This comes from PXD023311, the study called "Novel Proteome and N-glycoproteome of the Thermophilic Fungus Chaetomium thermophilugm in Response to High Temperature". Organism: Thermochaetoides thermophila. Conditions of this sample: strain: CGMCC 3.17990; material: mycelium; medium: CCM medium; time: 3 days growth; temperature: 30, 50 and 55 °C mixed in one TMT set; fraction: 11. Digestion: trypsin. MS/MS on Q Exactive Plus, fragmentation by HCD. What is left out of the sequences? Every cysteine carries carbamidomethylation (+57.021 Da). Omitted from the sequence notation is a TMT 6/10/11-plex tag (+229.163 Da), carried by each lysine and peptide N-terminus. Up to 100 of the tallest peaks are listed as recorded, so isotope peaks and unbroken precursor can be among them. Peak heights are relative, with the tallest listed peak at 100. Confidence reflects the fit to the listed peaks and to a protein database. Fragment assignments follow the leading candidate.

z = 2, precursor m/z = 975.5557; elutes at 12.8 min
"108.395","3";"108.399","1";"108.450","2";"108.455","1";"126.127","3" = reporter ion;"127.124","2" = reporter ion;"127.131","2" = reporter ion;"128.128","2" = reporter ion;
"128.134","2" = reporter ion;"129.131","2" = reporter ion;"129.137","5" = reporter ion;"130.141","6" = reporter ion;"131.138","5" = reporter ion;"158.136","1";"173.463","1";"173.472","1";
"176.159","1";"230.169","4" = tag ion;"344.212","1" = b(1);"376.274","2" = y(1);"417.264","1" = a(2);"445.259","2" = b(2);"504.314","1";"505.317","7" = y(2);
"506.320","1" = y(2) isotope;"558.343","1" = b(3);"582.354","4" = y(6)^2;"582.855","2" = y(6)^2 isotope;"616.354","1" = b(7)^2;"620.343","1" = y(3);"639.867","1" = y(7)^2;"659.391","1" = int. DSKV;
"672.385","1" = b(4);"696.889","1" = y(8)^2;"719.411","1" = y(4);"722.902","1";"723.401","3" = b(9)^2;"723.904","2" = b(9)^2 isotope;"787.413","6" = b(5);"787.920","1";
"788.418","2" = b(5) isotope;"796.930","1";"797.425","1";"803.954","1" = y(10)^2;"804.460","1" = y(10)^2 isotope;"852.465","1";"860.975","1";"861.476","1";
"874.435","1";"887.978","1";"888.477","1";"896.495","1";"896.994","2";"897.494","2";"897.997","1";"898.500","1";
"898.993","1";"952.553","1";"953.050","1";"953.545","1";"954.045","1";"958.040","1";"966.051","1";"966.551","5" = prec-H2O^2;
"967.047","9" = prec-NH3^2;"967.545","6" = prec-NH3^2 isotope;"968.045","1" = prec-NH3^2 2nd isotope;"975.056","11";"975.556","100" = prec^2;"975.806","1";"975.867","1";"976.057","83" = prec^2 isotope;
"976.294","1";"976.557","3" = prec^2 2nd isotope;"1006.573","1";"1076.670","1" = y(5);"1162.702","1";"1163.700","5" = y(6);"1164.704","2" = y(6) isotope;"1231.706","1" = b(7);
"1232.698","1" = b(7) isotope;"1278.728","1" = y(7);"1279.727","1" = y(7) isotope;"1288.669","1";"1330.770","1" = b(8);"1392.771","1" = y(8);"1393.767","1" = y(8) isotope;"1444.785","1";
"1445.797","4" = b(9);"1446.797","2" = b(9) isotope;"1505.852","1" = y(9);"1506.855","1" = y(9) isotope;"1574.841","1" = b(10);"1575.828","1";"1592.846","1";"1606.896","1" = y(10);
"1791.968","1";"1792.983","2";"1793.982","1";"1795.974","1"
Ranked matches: {"NTLNDSKVDEK": 0.99}
PTMs: only the fixed ones; Molecular formula: C75[13C]12H147N18[15N]3O28; Calculated monoisotopic mass: 1949.1038 Da; Precursor error: -3.6 ppm; Matched intensity: 87%; Protein: Heat shock protein 70-like protein (CTHT_0007430, G0RYP6); Neutral mass: 1949.097 Da